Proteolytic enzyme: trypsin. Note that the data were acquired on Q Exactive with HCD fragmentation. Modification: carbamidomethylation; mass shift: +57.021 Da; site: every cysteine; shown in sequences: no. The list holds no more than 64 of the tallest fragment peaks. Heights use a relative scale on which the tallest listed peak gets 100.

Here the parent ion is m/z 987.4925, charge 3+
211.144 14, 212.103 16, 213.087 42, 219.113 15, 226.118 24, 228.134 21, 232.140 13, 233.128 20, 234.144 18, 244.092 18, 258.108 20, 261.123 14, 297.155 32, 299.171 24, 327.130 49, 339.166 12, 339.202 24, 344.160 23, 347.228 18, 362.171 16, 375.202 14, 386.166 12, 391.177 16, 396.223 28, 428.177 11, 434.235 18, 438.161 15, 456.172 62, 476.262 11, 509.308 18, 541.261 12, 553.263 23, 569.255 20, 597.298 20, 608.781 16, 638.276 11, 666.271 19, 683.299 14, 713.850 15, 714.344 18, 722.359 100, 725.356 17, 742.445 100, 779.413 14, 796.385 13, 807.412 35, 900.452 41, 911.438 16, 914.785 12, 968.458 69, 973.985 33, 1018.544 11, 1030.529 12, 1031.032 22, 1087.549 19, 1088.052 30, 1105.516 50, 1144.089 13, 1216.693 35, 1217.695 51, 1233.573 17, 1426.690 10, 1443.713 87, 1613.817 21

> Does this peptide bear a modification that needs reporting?
None to report.

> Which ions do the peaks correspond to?
y2 232.140
y4 434.235
y5 597.298
y6 725.356
y7 911.438
y8 968.458
y9 1105.516
y9++ 553.263
y10 1233.573
y12 1443.713
y12++ 722.359
y14 1613.817
y14++ 807.412
y15++ 900.452
y16++ 973.985
y17++ 1030.529
y18++ 1087.549
y19++ 1144.089
y23+++ 914.785
b2 219.113
y10-NH3++ 608.781
y12-NH3 1426.690
y12-NH3++ 713.850
LP internal 211.144
PD internal 213.087
LN internal 228.134
NE internal 244.092
PDN internal 327.130
PLQ internal 339.202
NLF internal 375.202
FWG internal 391.177
PDNE internal 456.172
PLQH internal 476.262
PDNEL internal 569.255
PDNELN internal 683.299
y17++ isotope 1031.032
y18++ isotope 1088.052

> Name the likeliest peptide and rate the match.
FAPDNELNLFWGLPLQHGWQYTTGR [99%]